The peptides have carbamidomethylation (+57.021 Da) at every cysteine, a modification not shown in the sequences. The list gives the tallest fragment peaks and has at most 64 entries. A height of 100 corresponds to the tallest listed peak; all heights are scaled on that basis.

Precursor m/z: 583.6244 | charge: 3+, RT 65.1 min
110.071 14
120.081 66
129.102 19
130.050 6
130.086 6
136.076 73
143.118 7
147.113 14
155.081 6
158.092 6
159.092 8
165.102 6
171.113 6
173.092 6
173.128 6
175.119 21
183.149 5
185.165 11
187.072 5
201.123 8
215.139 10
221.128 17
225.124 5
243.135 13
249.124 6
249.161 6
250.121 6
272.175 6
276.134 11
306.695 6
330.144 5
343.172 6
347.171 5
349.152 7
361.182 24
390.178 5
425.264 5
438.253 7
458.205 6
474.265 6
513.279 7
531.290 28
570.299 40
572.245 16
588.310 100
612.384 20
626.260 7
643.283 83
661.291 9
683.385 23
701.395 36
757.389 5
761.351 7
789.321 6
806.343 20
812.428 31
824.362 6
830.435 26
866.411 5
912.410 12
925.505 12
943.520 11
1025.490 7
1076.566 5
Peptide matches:
* [Glu->pyro-Glu]-EAFQNAYLELGGLGER 0.70
What each peak is: {"588.310": "y6", "643.283": "b6", "136.076": "imm. Y", "120.081": "imm. F", "570.299": "y6-H2O", "701.395": "y7", "812.428": "y8-H2O", "531.290": "y5", "830.435": "y8", "361.182": "y3", "683.385": "y7-H2O", "175.119": "y1", "806.343": "b7", "572.245": "b5", "243.135": "int. LE", "925.505": "y9-H2O", "276.134": "int. FQ", "943.520": "y9", "215.139": "int. LE-CO", "349.152": "int. NAY", "143.118": "int. LG-CO", "626.260": "b6-NH3", "513.279": "y5-H2O", "474.265": "y4", "171.113": "int. LG", "789.321": "b7-NH3", "158.092": "y1-NH3", "343.172": "y3-H2O", "155.081": "a2", "458.205": "b4", "390.178": "int. FQN", "225.124": "int. LE-H2O", "347.171": "int. AFQ", "330.144": "b3", "187.072": "int. GE"}

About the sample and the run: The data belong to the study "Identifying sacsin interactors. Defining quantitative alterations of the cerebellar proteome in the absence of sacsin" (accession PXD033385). Species in the dataset: Homo sapiens and Mus musculus. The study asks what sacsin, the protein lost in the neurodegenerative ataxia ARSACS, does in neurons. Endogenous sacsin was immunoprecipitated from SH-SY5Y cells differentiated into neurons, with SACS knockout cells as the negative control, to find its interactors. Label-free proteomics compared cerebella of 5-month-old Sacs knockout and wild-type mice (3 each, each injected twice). The sample: strain: C57BL/6; material: cerebellum; genotype: wild type; extract: whole tissue lysate (8 M urea); method: Orbitrap Exploris 480. enzyme=trypsin. These are HCD spectra.